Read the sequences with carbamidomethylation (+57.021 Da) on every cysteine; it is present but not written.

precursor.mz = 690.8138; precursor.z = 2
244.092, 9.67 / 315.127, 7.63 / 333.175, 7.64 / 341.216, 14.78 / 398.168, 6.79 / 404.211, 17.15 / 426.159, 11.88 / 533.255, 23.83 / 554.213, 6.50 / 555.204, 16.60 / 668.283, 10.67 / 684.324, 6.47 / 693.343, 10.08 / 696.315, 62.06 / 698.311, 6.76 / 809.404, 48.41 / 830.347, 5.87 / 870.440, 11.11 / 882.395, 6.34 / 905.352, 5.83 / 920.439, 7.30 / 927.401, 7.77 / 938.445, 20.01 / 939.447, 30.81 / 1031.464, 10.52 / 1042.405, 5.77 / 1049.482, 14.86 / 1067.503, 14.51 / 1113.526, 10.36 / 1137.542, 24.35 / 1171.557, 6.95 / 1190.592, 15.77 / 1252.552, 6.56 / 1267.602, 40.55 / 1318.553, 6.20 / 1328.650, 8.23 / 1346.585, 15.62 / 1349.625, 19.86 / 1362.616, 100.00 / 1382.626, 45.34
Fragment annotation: 333.18 y3 +GEK; 404.21 y4 +A; 533.26 y5 +E; 696.32 y6 +Y; 809.40 y7 +L; 938.45 y8 +E; 1137.54 y10 +AQ; 1252.55 y11 +D; 244.09 b2 +QD; 315.13 b3 +A; 920.44 y8-H2O; 1049.48 y9-NH3; 426.16 b4-NH3; 554.21 b5-H2O; 555.20 b5-NH3; 668.28 b6-NH3
Candidate sequences:
1) QDAQELYEAGEK (0.99)
Modifications: none | Formula: C58H89N15O24 | Theoretical neutral mass: 1379.6205 Da | Mass error: -5.4 ppm | Share of listed intensity explained: 42% | Backbone bonds with an ion: 9 of 11 | Precursor neutral mass: 1379.613 Da

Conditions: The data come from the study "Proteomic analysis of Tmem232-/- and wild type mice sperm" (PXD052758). The sample was taken from Mus musculus. Recorded for this sample: material: sperm from caudal epididymis; time: 8 weeks old; multiplexed genotypes: Tmem232 knockout and wild type. Protein cleavage by trypsin. What were the spectra measured on? timsTOF Pro. Charge deconvolution was applied to those fragments whose charge was readable.